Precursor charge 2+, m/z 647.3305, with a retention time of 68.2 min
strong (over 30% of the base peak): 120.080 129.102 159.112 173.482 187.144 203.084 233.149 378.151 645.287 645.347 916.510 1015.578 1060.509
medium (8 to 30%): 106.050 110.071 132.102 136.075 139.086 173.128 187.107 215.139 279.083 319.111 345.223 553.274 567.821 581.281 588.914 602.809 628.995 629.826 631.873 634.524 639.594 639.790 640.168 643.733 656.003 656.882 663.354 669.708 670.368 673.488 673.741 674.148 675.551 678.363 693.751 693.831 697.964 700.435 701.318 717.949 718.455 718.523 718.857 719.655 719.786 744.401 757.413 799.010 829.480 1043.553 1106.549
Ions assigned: {"279.083": "b2", "345.223": "y3", "378.151": "b3", "553.274": "b9^2", "602.809": "b10^2", "700.435": "y6", "829.480": "y7", "916.510": "y8", "1015.578": "y9"}
First choice: M(ox)MVSEELIRVA [moderate, 70%]; MM(ox)VSEELIRVA [very low, 30%]
These differ only in where the modification sits.
Protein match: Serine/threonine-protein kinase mTOR (MTOR, P42345)

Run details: Taxon: Homo sapiens. The sample: run type: fraction series; strain: SK-N-MC expressing HLA-A*02:01; material: cells; health: Ewing sarcoma; treatment: interferon gamma; dose: 100 IU/mL; time: 24 h; extract: HLA class I peptides (bb7.2 immunoprecipitation); fraction: 6. The peptides went into the measurement without being digested by a protease. MS2 spectra: HCD, acquired on Orbitrap Fusion.